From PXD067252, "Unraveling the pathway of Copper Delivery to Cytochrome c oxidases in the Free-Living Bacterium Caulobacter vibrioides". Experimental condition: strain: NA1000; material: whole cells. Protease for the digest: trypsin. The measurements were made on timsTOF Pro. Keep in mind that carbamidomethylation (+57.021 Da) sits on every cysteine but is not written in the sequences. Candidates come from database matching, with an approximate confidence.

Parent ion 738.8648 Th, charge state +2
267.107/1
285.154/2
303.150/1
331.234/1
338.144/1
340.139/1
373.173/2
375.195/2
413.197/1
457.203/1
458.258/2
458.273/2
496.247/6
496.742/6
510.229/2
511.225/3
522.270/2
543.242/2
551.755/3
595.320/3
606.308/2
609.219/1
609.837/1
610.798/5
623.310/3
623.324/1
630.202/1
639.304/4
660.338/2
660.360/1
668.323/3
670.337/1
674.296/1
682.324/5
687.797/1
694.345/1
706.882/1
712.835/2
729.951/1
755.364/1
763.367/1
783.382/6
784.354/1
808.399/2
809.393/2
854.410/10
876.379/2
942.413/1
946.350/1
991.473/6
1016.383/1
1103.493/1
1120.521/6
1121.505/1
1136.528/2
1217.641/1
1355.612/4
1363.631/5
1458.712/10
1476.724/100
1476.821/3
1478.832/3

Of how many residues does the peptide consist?
A total of 13 residues.

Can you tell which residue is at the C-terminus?
Residue: arginine (R).

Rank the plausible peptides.
LSGVEHANFFEAR (confidence 0.99)

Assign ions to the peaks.
303.15 is b6-18^2, 338.14 is internal EHA, 373.17 is internal SGVE, 375.20 is y3, 496.25 is y8^2, 522.27 is y4, 551.76 is y9-18^2, 595.32 is a6, 623.31 is b6, 682.32 is y12^2, 694.35 is b7, 783.38 is y6, 808.40 is b8, 854.41 is y7, 991.47 is y8, 1103.49 is y9-17, 1120.52 is y9, 1363.63 is y12, 1476.72 is p

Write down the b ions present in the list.
b6, b7 and b8.